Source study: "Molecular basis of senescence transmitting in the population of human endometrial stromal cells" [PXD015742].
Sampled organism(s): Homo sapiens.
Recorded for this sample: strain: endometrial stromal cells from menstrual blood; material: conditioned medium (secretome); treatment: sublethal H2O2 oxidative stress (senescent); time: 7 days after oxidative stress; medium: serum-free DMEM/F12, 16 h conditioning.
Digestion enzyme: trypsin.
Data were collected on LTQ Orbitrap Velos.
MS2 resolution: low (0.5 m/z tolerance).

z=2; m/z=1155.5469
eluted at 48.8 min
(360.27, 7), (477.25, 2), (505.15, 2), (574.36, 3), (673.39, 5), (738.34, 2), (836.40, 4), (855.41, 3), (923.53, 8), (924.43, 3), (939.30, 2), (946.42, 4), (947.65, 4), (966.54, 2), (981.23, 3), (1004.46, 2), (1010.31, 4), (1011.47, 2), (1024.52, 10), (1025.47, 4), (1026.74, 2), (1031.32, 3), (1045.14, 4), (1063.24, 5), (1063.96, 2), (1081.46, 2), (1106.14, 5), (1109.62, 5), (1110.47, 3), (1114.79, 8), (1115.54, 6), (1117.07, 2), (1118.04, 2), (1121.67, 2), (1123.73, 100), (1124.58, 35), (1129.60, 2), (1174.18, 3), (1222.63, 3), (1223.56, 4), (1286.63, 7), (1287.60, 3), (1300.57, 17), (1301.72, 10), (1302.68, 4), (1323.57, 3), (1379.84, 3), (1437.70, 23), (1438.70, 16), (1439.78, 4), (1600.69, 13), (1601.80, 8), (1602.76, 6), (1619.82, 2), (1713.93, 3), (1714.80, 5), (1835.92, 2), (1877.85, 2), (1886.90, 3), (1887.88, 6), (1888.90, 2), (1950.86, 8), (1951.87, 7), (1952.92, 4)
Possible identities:
  GQM(+15.99)TYLYHYITSYVVDGQR [secure]
Modifications: oxidation on M3
Molecular formula: C104H152N26O32S
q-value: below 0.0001
From protein: Pregnancy-specific beta-1-glycoprotein 4 (PSG4, Q00888)
Location: 70-88
Taxon: Homo sapiens
Measured neutral mass: 2309.079 Da
Ion assignments: 1437.70: y12; 1300.57: y11; 1438.70: y12 isotope; 1600.69: y13; 1301.72: y11 isotope; 1024.52: y9; 1950.86: b16; 1601.80: y13 isotope; 923.53: y8; 1951.87: b16 isotope; 360.27: y3; 1286.63: b10; 1063.24: y17^2+; 673.39: y6; 1010.31: b8; 836.40: y7; 1025.47: y9 isotope; 574.36: y5; 1713.93: y14; 1287.60: b10 isotope; 924.43: y8 isotope; 855.41: b7-H2O; 1011.47: b8 isotope; 1835.92: b15